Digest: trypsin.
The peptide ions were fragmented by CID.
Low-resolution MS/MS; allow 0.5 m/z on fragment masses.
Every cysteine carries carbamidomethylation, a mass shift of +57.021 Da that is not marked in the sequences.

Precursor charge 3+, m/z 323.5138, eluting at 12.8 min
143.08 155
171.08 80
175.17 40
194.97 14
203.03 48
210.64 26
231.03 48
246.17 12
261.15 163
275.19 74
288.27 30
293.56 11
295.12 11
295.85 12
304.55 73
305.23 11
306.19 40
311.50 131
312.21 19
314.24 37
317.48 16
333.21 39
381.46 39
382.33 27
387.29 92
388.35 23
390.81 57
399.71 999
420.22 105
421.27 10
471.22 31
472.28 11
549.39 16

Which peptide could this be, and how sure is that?
GLGHAISSAR (very strong, 99%)

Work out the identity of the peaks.
399.71 y8(2+)
261.15 y8-H2O(3+) or y8-NH3(3+)
143.08 a2
420.22 y4
171.08 b2
275.19 b6(2+)
175.17 y1
333.21 y3
421.27 y4 M+1

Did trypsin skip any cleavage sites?
None present.